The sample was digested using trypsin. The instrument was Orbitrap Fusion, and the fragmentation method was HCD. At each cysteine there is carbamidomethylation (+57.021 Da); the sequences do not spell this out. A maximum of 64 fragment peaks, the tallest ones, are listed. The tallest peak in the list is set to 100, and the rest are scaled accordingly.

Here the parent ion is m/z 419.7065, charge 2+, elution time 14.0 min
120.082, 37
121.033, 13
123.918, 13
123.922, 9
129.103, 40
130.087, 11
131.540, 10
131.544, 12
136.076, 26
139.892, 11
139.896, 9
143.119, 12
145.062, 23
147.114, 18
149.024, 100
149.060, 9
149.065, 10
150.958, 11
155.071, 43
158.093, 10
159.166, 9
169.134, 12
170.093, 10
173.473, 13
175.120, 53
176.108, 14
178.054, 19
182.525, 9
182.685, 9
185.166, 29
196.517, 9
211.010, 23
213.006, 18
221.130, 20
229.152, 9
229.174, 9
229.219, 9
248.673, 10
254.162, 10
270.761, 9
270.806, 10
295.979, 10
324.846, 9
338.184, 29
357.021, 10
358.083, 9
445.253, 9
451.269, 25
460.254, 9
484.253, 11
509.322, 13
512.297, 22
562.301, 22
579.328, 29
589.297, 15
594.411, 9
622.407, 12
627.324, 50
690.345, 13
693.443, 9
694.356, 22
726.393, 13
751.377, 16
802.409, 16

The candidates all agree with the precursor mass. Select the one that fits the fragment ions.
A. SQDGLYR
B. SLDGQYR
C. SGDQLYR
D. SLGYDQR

Option: C; peptide: SGDQLYR. How many b and y ions match? 4 for A, 3 for B, 7 for C and 2 for D.

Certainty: firm
Marked peaks: 175.120 -> y1, 338.184 -> y2, 579.328 -> y4, 136.076 -> immonium Y, 451.269 -> y3, 145.062 -> b2, 562.301 -> y4-17, 694.356 -> y5, 751.377 -> y6, 158.093 -> y1-17